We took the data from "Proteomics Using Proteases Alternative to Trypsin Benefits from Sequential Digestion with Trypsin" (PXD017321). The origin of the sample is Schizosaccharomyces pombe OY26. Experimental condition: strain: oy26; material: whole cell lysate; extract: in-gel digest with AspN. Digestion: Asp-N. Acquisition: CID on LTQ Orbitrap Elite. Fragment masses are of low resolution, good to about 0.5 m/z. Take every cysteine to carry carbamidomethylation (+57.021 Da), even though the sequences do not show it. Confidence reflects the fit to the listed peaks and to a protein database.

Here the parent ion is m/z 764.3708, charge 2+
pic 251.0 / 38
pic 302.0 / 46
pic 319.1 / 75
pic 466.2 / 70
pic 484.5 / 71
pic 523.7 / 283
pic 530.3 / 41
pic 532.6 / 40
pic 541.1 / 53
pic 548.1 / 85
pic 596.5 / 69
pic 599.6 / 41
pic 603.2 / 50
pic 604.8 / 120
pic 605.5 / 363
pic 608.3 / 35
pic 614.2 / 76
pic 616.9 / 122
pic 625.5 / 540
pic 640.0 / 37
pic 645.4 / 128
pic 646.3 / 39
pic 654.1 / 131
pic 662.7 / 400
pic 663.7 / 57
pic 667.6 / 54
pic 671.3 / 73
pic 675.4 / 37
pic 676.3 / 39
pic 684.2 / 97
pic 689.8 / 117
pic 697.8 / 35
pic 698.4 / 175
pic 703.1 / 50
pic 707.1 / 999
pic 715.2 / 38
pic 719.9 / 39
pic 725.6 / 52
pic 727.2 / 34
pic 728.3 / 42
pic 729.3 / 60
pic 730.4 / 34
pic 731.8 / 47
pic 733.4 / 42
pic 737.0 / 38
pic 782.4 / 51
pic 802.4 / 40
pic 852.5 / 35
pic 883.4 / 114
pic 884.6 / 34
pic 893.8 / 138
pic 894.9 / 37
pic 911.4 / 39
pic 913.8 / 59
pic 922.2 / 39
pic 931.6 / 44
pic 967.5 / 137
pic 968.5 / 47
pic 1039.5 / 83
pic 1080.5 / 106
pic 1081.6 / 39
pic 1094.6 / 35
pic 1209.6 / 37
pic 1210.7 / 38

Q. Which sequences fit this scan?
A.
* DYPIRHGQIENW 99%

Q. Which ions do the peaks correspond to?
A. y2 319.1, y7 883.4, y8 1039.5, y10^2 625.5, y11^2 707.1, b5 645.4, b6 782.4, b8 967.5, b9 1080.5, b10 1209.6, b10^2 605.5, b11^2 662.7, y2-NH3 302.0, y5-H2O 671.3, y6-H2O 728.3, y6-NH3 729.3, b5 13C 646.3, y6-NH3 13C 730.4, y7 13C 884.6, b8 13C 968.5, b9 13C 1081.6